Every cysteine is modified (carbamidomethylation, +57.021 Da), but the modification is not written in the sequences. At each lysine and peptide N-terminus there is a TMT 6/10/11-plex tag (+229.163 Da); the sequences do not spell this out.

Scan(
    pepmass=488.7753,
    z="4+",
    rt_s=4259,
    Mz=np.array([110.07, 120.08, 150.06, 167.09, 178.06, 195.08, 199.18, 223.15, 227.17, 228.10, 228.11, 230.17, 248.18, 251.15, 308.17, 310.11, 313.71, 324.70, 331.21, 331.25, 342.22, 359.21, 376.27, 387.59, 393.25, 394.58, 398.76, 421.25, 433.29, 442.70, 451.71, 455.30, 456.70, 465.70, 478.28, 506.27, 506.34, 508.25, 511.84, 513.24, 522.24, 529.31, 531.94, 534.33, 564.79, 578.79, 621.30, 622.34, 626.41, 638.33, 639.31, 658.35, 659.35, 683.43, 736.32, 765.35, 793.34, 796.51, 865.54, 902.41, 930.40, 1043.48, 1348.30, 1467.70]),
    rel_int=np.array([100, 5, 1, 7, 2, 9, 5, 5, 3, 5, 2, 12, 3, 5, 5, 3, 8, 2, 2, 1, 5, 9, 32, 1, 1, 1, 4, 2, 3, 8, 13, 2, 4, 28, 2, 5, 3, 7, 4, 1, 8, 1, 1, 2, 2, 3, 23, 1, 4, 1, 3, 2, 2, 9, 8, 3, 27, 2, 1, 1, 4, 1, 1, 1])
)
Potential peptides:
  EFDN(+0.98)GHLLLGHLK (99%)
Modified residues: deamidation on N4 | Chemical formula: C84[13C]8H144N20[15N]2O24 | Calculated mass: 1951.0933 Da | Precursor error: -10.8 ppm | Explained intensity: 83% | Bond coverage: 11 of 12 | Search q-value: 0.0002 | Order not fixed by the main ion series: H11-L12
Interpreted peaks:
m/z 110.07: imm H
m/z 120.08: imm F
m/z 167.09: GH-CO internal
m/z 195.08: GH internal
m/z 199.18: LL-CO internal
m/z 223.15: HL-CO internal
m/z 227.17: LL internal
m/z 230.17: whole tag
m/z 251.15: HL internal
m/z 308.17: GHL internal
m/z 310.11: N(+0.98)GH internal
m/z 313.71: y3^2
m/z 331.21: a1
m/z 342.22: y4^2
m/z 359.21: b1
m/z 376.27: y1
m/z 398.76: y5^2
m/z 421.25: GHLL internal
m/z 455.30: y6^2
m/z 456.70: b6-H2O^2
m/z 465.70: b6^2
m/z 478.28: a2
m/z 506.27: b2
m/z 511.84: y7^2
m/z 513.24: b7-H2O^2
m/z 522.24: b7^2
m/z 578.79: b8^2
m/z 621.30: b3
m/z 626.41: y3
m/z 683.43: y4
m/z 736.32: b4
m/z 765.35: a5
m/z 793.34: b5
m/z 796.51: y5
m/z 902.41: a6
m/z 930.40: b6
m/z 1043.48: b7

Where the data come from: organism=Mus musculus. Recorded for this sample: run type: fraction series; material: striatum; mixed conditions: vehicle + L-dopa and sitagliptin + L-dopa; fraction: fraction 03. Digestion: trypsin. Spectra from Orbitrap Exploris 240, fragmentation method HCD.